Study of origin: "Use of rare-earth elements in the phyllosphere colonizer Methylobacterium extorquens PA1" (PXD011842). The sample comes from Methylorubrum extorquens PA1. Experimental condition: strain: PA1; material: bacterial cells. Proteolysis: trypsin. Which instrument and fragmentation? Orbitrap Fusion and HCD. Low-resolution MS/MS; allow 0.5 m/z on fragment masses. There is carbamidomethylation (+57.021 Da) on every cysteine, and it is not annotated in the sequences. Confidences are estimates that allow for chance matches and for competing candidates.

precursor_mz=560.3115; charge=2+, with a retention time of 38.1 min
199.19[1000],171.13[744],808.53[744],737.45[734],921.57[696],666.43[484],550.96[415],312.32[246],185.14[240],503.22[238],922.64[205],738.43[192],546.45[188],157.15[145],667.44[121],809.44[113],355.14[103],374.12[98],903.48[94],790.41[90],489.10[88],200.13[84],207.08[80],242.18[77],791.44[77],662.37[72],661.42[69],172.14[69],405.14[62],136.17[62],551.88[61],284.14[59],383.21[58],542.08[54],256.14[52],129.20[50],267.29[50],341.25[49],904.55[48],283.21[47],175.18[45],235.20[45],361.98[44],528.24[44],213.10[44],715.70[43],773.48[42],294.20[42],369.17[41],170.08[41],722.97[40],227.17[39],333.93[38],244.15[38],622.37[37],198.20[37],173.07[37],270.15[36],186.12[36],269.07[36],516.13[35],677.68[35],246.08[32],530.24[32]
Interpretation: VVIAAYEQAR
How sure: very high, 99%
Next best: nothing close
Formula: C50H82N14O15; Calculated monoisotopic mass: 1118.6084 Da; Cleavages seen: 6 of 9; Observed mass: 1118.608 Da; Stretches of unproven order: E7-A9
Peak identities:
ion	m/z
b2	199.19
a2	171.13
y7	808.53
y6	737.45
y8	921.57
y5	666.43
parent-H2O++	550.96
b3	312.32
y4	503.22
y8 13C	922.64
y6 13C	738.43
y1-H2O	157.15
y5 13C	667.44
y7 13C	809.44
y8-H2O	903.48
y7-H2O	790.41
Y immonium	136.17
y1	175.18
b3-H2O	294.20